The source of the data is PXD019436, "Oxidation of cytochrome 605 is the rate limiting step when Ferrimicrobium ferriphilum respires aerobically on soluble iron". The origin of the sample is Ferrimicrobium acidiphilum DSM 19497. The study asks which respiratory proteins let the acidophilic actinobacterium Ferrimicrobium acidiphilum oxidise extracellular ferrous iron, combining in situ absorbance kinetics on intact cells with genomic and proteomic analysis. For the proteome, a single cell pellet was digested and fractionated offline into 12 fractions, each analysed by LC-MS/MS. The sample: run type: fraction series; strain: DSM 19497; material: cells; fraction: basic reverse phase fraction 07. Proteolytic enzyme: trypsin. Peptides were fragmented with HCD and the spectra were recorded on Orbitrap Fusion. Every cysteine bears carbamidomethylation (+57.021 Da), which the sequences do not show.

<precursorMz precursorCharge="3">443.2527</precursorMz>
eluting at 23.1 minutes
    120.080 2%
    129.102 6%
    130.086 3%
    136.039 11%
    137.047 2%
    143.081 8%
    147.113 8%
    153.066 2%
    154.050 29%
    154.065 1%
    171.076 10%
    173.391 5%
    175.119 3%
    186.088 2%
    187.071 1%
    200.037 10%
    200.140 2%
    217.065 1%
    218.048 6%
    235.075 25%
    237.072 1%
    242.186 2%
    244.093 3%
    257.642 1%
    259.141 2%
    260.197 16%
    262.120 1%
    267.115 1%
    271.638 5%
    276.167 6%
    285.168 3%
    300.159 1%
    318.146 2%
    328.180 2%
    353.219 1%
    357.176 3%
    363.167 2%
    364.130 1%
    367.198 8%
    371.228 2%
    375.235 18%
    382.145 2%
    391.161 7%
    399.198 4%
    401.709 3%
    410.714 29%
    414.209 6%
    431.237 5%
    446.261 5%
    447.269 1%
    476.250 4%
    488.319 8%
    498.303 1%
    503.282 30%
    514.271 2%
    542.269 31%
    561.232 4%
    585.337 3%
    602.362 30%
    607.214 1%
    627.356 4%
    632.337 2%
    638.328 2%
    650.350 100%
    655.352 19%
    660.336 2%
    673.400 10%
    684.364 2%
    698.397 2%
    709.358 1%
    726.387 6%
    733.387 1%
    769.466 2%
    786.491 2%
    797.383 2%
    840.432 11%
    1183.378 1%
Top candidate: RQEQLANIVTR, probability 99%
Chemical formula: C55H98N20O18
Calculated mass: 1326.7368 Da
Precursor error: -0.4 ppm
Bonds covered: 9 of 10
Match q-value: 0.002
Taxon: Ferrimicrobium acidiphilum
Observed mass: 1326.736 Da
Marked peaks: 175.119 [y(1)] | 259.141 [y(2)-NH3] | 271.638 [b(4)++] | 276.167 [y(2)] | 285.168 [b(2)] | 328.180 [b(5)++] | 375.235 [y(3)] | 414.209 [b(3)] | 488.319 [y(4)] | 514.271 [a(4)] | 542.269 [b(4)] | 585.337 [y(5)-NH3] | 602.362 [y(5)] | 627.356 [a(5)] | 638.328 [b(5)-NH3] | 655.352 [b(5)] | 673.400 [y(6)] | 698.397 [a(6)] | 709.358 [b(6)-NH3] | 726.387 [b(6)] | 769.466 [y(7)-NH3] | 786.491 [y(7)] | 840.432 [b(7)]
Likely interfering peptide: SM[Oxidation]FGGELK, 2+, precursor 442.71. Ions: 147.113 [y(1)] | 235.075 [b(2)] | 260.197 [y(2)] | 382.145 [b(3)] | 446.261 [y(4)] | 503.282 [y(5)] | 650.350 [y(6)] | 797.383 [y(7)]